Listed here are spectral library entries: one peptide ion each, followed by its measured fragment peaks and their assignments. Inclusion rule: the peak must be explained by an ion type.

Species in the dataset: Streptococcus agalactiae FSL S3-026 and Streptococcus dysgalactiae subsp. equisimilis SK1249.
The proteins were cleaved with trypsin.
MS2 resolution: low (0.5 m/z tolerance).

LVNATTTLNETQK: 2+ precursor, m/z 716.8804
[327.19,6] b3,[376.21,20] y3
[398.23,12] b4,[482.30,6] b5-NH3
[499.30,16] b5,[505.30,20] y4
[600.35,11] b6,[611.01,48] y11++
[619.32,47] y5,[620.36,16] y5 isotope
[683.38,12] b7-H2O,[707.84,100] precursor-H2O++
[732.35,24] y6,[733.40,10] y6 isotope
[796.46,11] b8-H2O,[797.44,11] b8-NH3
[814.45,20] b8,[833.44,34] y7
[834.43,15] y7 isotope,[928.51,11] b9
[929.59,6] b9 isotope,[934.52,37] y8
[935.49,20] y8 isotope,[1035.57,31] y9
[1036.55,17] y9 isotope,[1057.56,19] b10
[1058.55,8] b10 isotope,[1106.59,8] y10
[1158.63,7] b11,[1220.64,17] y11
[1221.68,9] y11 isotope,[1286.63,12] b12
[1287.64,8] b12 isotope
Confidence in the match: 90%